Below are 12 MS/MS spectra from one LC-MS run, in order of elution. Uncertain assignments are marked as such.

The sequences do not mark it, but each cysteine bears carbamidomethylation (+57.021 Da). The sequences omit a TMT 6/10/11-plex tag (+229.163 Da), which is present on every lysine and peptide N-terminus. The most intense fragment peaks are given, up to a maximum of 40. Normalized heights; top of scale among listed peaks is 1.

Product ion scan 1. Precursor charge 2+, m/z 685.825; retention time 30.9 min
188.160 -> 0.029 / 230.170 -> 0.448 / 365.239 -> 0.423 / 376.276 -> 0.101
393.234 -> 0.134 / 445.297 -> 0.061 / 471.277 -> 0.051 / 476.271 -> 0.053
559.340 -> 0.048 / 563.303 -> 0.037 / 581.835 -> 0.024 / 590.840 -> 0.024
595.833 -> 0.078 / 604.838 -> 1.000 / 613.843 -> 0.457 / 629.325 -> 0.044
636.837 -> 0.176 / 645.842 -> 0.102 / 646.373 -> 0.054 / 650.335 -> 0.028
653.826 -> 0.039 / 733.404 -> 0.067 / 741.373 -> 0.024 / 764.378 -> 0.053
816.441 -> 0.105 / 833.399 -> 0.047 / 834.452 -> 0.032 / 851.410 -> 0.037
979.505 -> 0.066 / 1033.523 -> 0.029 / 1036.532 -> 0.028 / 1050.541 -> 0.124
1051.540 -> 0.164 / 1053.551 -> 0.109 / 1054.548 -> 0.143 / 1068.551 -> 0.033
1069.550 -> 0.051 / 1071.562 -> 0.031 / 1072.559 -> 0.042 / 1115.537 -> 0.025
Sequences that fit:
1) YM(ox)SSNS(ph)K [85%]
2) YM(ox)SS(ph)NSK [10%]
Explained peaks, taking the likeliest candidate: whole tag at 230.170, a1 at 365.239, parent-H3PO4²⁺ at 636.837, b1 at 393.234, y1 at 376.276, y5-H3PO4 at 733.404, y2-H3PO4 at 445.297, y4-H3PO4 at 646.373, b2-CH4SO at 476.271, b5-CH4SO at 764.378, y3-H3PO4 at 559.340, parent-CH4SO²⁺ at 653.826, b3-CH4SO at 563.303, b4-CH4SO at 650.335

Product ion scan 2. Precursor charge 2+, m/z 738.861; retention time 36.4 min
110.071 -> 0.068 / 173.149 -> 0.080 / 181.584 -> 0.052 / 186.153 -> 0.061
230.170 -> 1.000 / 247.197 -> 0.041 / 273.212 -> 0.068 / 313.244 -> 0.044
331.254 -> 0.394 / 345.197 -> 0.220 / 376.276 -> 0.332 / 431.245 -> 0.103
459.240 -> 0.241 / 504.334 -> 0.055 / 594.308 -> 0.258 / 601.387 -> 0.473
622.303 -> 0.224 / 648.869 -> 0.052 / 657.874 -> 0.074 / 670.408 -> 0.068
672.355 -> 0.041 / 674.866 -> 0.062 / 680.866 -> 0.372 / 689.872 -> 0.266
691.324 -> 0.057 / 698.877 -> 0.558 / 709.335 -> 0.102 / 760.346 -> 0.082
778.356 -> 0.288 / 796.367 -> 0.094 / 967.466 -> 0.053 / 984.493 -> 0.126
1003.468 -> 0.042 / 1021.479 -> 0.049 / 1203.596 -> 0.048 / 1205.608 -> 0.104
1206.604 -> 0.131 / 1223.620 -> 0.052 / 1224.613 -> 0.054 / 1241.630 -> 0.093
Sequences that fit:
1) DNYSS(ph)PQK [98%]
Explained peaks: whole tag at 230.170, y3 at 601.387, y1 at 376.276, b5-H3PO4 at 778.356, parent-H3PO4²⁺ at 689.872, a3 at 594.308, b2 at 459.240, b3 at 622.303, b1 at 345.197, a2 at 431.245, b4 at 709.335, y4-H3PO4 at 670.408, b4-H2O at 691.324, y2 at 504.334, b7-H3PO4 at 1003.468

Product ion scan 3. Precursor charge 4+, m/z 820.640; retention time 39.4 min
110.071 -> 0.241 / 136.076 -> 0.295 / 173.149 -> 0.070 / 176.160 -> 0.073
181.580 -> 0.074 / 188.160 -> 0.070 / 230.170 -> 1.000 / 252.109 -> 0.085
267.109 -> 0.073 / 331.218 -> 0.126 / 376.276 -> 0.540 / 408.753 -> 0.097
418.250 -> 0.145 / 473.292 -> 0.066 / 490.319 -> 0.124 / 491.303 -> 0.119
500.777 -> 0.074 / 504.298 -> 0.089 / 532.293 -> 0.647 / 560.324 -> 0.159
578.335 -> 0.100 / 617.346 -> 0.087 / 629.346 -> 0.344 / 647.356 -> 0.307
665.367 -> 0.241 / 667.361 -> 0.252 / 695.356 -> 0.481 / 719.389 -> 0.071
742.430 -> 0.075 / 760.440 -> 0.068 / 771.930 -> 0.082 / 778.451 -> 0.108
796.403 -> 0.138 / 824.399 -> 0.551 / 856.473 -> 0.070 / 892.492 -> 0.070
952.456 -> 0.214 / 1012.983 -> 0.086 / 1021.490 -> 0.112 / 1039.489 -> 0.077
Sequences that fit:
1) TSNYEQSNNTNS(ph)KDEHNISSDK [55%]
2) TSNYEQSNNT(ph)NSKDEHNISSDK [40%]
Explained peaks, taking the likeliest candidate: whole tag at 230.170, b3 at 532.293, b5 at 824.399, y1 at 376.276, b4 at 695.356, y4-H2O at 647.356, imm. Y at 136.076, a4 at 667.361, imm. H at 110.071, y4 at 665.367, b6 at 952.456, y3-H2O at 560.324, b2 at 418.250, a5 at 796.403, b1 at 331.218, y2 at 491.303, y5 at 778.451, y3 at 578.335, a3 at 504.298, HN internal at 252.109, b7 at 1039.489, EH internal at 267.109, y6 at 892.492, y5-H2O at 760.440, y2-H2O at 473.292

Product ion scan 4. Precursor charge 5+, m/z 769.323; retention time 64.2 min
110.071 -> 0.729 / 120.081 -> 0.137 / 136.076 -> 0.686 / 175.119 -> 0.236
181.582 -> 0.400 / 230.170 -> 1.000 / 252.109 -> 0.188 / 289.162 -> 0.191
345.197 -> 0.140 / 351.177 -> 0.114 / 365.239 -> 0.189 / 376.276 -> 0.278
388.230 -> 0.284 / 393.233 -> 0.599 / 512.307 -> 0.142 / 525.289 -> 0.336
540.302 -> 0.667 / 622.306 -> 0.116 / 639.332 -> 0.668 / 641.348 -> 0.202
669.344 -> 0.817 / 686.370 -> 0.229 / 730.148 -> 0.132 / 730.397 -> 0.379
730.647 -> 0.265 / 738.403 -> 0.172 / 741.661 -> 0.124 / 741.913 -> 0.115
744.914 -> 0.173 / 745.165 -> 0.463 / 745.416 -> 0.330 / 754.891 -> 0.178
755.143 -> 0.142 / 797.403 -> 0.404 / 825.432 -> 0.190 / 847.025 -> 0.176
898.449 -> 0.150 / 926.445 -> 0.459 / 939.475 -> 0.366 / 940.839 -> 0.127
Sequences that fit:
1) YFEQEYGS(ph)DQHDQRNNS(ph)MDAVNSVNHVNR [50%]
2) YFEQEY(ph)GS(ph)DQHDQRNNSMDAVNSVNHVNR [20%]
3) YFEQEY(ph)GSDQHDQRNNS(ph)MDAVNSVNHVNR [20%]
Explained peaks, taking the likeliest candidate: whole tag at 230.170, b3 at 669.344, imm. H at 110.071, imm. Y at 136.076, y5 at 639.332, b2 at 540.302, b1 at 393.233, b5 at 926.445, b4 at 797.403, y8 at 939.475, y4 at 525.289, y3 at 388.230, y1 at 175.119, a3 at 641.348, y2 at 289.162, y7 at 825.432, a1 at 365.239, NH internal at 252.109, y6 at 738.403, a5 at 898.449, a2 at 512.307, imm. F at 120.081, y5-NH3 at 622.306, VNH internal at 351.177

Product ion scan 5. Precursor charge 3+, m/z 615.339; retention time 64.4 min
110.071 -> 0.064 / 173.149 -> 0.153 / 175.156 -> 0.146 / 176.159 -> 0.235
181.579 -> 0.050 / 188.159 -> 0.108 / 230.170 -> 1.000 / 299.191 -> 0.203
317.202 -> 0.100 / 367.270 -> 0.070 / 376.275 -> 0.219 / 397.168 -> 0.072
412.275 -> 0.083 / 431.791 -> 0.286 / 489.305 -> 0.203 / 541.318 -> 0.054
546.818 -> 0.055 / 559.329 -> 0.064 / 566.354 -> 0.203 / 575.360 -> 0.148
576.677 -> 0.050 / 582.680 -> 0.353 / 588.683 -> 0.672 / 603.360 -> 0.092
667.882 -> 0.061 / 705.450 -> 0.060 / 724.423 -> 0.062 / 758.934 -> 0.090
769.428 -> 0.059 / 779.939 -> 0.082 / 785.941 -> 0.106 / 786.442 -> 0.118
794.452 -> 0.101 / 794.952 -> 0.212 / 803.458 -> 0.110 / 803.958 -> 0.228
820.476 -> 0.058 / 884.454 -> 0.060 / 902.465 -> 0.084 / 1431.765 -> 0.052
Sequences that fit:
1) S(ph)IEIDDEKK [99%]
Explained peaks: whole tag at 230.170, parent-H3PO4³⁺ at 582.680, y3²⁺ at 431.791, y1 at 376.275, y4²⁺ at 489.305, y6²⁺ at 603.360, b2-H3PO4 at 412.275, b1 at 397.168, y2²⁺ at 367.270, y8²⁺ at 724.423, y7²⁺ at 667.882, b6-H3PO4 at 884.454, b5-H3PO4 at 769.428, y5²⁺ at 546.818, b3-H3PO4 at 541.318

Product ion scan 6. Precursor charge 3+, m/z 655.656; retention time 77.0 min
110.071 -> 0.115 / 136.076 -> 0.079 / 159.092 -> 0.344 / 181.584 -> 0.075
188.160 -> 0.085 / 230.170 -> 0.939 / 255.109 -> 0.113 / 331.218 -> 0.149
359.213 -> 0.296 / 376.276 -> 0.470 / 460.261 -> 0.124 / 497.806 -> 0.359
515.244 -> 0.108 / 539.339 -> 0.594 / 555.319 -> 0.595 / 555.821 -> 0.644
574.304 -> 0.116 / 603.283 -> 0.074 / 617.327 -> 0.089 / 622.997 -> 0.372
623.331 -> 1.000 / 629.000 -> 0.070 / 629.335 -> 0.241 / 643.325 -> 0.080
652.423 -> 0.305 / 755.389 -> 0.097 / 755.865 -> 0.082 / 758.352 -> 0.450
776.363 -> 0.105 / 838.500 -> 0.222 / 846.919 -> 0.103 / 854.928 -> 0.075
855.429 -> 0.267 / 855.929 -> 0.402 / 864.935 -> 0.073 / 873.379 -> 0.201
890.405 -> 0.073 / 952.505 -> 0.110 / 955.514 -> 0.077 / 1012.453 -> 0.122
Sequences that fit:
1) ETNS(ph)DDRWLYK [99%]
Explained peaks: whole tag at 230.170, y6²⁺ 13C at 555.821, y6²⁺ at 555.319, y2 at 539.339, y1 at 376.276, b5-H3PO4 at 758.352, parent-H3PO4³⁺ at 622.997, y5²⁺ at 497.806, imm. W at 159.092, y3 at 652.423, b1 at 359.213, y4 at 838.500, b6-H3PO4 at 873.379, a1 at 331.218, b2 at 460.261, b3 at 574.304, b7-H3PO4²⁺ at 515.244, b4-H3PO4 at 643.325, imm. Y at 136.076

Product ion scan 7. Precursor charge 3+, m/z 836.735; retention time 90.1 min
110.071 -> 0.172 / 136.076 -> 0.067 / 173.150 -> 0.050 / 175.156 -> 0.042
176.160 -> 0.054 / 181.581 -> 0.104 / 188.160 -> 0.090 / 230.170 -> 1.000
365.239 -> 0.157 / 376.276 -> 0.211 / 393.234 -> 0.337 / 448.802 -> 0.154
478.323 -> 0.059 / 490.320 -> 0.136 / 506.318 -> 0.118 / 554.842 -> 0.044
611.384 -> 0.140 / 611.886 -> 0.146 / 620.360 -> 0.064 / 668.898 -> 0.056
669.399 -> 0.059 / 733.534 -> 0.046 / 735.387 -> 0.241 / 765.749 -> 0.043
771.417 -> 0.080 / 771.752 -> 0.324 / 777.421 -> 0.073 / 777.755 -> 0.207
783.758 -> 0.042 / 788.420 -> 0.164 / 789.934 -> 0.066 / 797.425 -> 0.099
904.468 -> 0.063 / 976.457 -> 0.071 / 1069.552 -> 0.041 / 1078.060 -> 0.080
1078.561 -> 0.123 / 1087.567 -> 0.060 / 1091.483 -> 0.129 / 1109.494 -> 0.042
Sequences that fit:
1) YINDGS(ph)DDLET(ph)YKK [99%]
Explained peaks: whole tag at 230.170, b1 at 393.234, b4 at 735.387, y1 at 376.276, a1 at 365.239, y3²⁺ at 448.802, y6-H3PO4²⁺ 13C at 611.886, y6-H3PO4²⁺ at 611.384, y4-H3PO4²⁺ at 490.320, b8-H3PO4 at 1091.483, b2 at 506.318, b7-H3PO4 at 976.457, imm. Y at 136.076, b3 at 620.360, a2 at 478.323, y7-H3PO4²⁺ 13C at 669.399, y7-H3PO4²⁺ at 668.898, y2 at 733.534, y5-H3PO4²⁺ at 554.842

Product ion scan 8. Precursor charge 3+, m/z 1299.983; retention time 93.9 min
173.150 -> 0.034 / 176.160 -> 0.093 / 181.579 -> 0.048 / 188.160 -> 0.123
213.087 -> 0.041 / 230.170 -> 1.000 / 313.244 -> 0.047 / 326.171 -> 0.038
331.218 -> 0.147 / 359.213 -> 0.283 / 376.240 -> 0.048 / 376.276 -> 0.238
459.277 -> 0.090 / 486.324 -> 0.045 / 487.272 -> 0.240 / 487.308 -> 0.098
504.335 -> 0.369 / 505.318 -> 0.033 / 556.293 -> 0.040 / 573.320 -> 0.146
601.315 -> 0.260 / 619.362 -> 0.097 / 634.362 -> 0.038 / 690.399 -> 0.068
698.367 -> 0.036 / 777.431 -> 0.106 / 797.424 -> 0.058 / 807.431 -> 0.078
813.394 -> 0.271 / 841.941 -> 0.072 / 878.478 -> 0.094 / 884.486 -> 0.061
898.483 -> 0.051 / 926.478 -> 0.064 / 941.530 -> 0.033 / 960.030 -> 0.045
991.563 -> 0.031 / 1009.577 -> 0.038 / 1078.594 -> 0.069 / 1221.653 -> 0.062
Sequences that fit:
1) EQNPDLSQKDS(ph)LILNENNNDSLTSADQK [85%]
2) EQNPDLS(ph)QKDSLILNENNNDSLTSADQK [10%]
Explained peaks, taking the likeliest candidate: whole tag at 230.170, y2 at 504.335, b1 at 359.213, b5 at 813.394, b3 at 601.315, b2 at 487.272, y1 at 376.276, a1 at 331.218, a3 at 573.320, y5 at 777.431, y2-NH3 at 487.308, y3 at 619.362, y6 at 878.478, a2 at 459.277, b10²⁺ at 807.431, b11-H3PO4²⁺ at 841.941, y8 at 1078.594, y4 at 690.399, b6 at 926.478, b12-H3PO4²⁺ at 898.483, y2-H2O at 486.324, PD internal at 213.087, PDL internal at 326.171, b4 at 698.367, y7 at 991.563

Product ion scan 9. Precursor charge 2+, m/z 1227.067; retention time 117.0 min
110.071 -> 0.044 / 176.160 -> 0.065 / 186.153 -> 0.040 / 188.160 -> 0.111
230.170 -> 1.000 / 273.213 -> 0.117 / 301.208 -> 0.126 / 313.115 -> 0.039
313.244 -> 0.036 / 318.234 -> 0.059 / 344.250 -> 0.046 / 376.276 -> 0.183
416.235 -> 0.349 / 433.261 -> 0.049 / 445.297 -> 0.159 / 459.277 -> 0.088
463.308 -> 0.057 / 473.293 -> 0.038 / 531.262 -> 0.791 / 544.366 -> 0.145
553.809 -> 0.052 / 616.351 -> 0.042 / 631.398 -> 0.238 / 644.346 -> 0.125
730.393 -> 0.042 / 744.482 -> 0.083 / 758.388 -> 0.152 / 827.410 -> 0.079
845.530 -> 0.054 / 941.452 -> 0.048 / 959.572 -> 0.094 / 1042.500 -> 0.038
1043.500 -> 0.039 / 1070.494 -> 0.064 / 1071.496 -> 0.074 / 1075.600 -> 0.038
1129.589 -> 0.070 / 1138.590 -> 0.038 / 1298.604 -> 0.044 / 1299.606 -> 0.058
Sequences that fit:
1) ADDLNS(ph)NELDNTLSVS(ph)K [90%]
2) ADDLNS(ph)NELDNTLS(ph)VSK [5%]
Explained peaks, taking the likeliest candidate: whole tag at 230.170, b3 at 531.262, b2 at 416.235, y4-H3PO4 at 631.398, y1 at 376.276, y2-H3PO4 at 445.297, b5 at 758.388, y3-H3PO4 at 544.366, b1 at 301.208, b4 at 644.346, a1 at 273.213, y7-H3PO4 at 959.572, y5-H3PO4 at 744.482, b6-H3PO4 at 827.410, b8-H3PO4 13C at 1071.496, b8-H3PO4 at 1070.494, b10-H3PO4 13C at 1299.606, y6-H3PO4 at 845.530, b7-H3PO4 at 941.452, b10-H3PO4 at 1298.604, a4 at 616.351, a5 at 730.393

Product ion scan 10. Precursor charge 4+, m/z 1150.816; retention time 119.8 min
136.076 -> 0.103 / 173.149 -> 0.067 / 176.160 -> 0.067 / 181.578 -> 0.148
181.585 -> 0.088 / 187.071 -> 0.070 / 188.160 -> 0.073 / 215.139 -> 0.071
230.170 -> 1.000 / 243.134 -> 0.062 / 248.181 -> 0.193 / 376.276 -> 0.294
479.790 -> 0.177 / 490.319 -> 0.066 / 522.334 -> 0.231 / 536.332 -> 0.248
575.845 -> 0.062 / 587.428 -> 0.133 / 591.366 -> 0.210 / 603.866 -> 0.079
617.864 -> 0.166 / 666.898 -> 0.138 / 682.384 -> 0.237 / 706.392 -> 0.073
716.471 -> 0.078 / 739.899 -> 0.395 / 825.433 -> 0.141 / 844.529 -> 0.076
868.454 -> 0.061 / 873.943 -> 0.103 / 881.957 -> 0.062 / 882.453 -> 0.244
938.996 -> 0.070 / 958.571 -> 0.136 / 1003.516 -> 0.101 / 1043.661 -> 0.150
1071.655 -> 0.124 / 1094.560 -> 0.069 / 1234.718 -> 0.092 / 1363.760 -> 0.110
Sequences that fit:
1) KEQGGLYENGNNIEIVGEENIES(ph)DIS(ph)SKDTNK [75%]
2) KEQGGLYENGNNIEIVGEENIES(ph)DISS(ph)KDTNK [10%]
Explained peaks, taking the likeliest candidate: whole tag at 230.170, y1 at 376.276, b6²⁺ at 536.332, b8²⁺ at 682.384, y3 at 591.366, b5²⁺ at 479.790, b7²⁺ at 617.864, a6 at 1043.661, y8-H3PO4²⁺ at 666.898, b5 at 958.571, b1 at 587.428, b6 at 1071.655, b8 at 1363.760, imm. Y at 136.076, b7 at 1234.718, b2 at 716.471, b3 at 844.529, y4 at 706.392, IE-CO internal at 215.139, GE internal at 187.071, y2 at 490.319, y6²⁺ at 575.845, IE internal at 243.134, b12²⁺ at 881.957

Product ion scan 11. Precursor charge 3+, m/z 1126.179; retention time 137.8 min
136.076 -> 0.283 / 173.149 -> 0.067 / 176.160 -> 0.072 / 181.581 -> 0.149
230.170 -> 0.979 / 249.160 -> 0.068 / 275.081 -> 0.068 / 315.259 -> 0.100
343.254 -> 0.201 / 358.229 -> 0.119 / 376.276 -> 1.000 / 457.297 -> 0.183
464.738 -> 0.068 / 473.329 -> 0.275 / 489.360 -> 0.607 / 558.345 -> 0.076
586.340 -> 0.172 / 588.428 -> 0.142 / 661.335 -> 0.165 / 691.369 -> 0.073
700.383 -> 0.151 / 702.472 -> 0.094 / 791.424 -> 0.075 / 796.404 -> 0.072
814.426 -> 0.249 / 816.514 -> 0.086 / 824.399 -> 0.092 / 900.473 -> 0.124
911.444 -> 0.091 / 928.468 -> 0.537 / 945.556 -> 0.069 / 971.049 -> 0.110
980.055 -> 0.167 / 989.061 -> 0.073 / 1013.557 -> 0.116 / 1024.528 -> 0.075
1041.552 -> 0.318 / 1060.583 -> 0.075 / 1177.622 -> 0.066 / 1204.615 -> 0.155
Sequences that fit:
1) LNENNNLYLNCLS(ph)DS(ph)YDENNVIK [50%]
2) LNENNNLYLNCLS(ph)DSY(ph)DENNVIK [25%]
3) LNENNNLYLNCLSDS(ph)Y(ph)DENNVIK [20%]
Explained peaks, taking the likeliest candidate: y1 at 376.276, whole tag at 230.170, y2 at 489.360, b6 at 928.468, b7 at 1041.552, imm. Y at 136.076, b5 at 814.426, b1 at 343.254, b2 at 457.297, b3 at 586.340, b8 at 1204.615, b4 at 700.383, y3 at 588.428, a6 at 900.473, a7 at 1013.557, a1 at 315.259, y4 at 702.472, b6-NH3 at 911.444, y5 at 816.514, a3 at 558.345, y7 at 1060.583, b7-NH3 at 1024.528, y6 at 945.556, NC internal at 275.081

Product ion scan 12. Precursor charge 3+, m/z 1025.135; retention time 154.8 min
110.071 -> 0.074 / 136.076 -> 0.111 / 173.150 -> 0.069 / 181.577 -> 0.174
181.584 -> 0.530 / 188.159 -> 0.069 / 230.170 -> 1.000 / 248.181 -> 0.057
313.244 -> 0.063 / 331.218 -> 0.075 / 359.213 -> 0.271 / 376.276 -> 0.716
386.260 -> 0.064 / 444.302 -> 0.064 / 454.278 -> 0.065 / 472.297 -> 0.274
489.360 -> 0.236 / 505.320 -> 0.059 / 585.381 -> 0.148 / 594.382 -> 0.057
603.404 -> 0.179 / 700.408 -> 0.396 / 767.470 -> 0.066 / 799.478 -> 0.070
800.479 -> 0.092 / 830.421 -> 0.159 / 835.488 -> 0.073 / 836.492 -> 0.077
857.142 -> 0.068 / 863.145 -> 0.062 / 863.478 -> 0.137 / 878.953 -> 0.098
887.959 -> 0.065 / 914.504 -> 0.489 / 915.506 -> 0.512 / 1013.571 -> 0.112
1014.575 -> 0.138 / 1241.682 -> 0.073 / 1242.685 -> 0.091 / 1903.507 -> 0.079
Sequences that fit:
1) EIIDVDVLDENM(ox)NS(ph)NNS(ph)YNIK [90%]
2) EIIDVDVLDENM(ox)NSNNS(ph)Y(ph)NIK [5%]
Explained peaks, taking the likeliest candidate: whole tag at 230.170, y1 at 376.276, b6 13C at 915.506, b6 at 914.504, b4 at 700.408, b2 at 472.297, b1 at 359.213, y2 at 489.360, y3 at 603.404, b3 at 585.381, b7 13C at 1014.575, b7 at 1013.571, imm. Y at 136.076, b9 13C at 1242.685, y5-H3PO4 13C at 836.492, a1 at 331.218, y5-H3PO4 at 835.488, b9 at 1241.682, b5 at 799.478, a2 at 444.302

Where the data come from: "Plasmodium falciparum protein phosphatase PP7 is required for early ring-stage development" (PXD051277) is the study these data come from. This sample is of Plasmodium falciparum 3D7 origin. Sample details: strain: 3D7 DiCre PP7-HA:loxP; material: schizonts (saponin-lysed parasite pellet); medium: RPMI 1640 with Albumax II in human erythrocytes; extract: SMOAC phosphopeptide enrichment, basic reversed-phase fractionation; tmt channels: vehicle (DMSO) vs rapamycin-induced PP7 disruption, 5 each; fraction: fraction 4. The digest was prepared with trypsin. Mass spectrometer Orbitrap Eclipse, fragmentation HCD.